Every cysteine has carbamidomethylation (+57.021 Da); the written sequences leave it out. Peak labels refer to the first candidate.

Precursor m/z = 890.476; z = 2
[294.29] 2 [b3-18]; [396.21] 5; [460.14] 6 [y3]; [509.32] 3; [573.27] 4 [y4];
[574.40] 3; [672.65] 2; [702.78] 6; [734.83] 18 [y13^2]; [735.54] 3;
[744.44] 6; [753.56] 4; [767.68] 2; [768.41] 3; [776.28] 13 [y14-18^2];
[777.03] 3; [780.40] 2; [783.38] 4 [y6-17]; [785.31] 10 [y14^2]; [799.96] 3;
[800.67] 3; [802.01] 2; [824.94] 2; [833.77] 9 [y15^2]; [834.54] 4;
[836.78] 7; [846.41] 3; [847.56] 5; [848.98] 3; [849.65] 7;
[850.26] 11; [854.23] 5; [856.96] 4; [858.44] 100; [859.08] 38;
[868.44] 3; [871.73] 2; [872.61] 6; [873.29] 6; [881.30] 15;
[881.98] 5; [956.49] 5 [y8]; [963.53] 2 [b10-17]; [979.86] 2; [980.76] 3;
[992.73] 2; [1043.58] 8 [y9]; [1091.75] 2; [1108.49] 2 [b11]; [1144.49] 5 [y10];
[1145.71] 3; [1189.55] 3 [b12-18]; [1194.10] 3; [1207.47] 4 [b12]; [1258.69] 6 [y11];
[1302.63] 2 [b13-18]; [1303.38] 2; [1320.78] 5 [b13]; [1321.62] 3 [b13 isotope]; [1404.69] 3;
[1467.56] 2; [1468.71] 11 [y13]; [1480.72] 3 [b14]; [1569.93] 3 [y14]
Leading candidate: IPTPLNTSGVQVICM(+15.99)K(+6.02)
ID confidence: high
Not ruled out: none found
Modifications: oxidation on M15 and a heavy SILAC label on K16
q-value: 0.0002
Protein match: AP-2 complex subunit mu (Ap2m1, P84091)
Location: 324-339
Taxon: Mus musculus
Neutral mass: 1778.937 Da

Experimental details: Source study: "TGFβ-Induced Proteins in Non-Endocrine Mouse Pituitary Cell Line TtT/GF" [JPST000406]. This sample is of Mus musculus origin. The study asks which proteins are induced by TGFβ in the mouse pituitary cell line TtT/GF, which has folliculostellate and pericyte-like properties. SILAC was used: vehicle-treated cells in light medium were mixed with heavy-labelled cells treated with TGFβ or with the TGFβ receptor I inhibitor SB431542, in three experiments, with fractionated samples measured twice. Experimental condition: strain: TtT/GF; material: cultured cells; silac mix: vehicle (light) and TGFβ (heavy); fraction: fraction 23. Peptides were produced with trypsin as the protease. Which instrument? LTQ Orbitrap. Fragment m/z values are accurate only to about 0.5.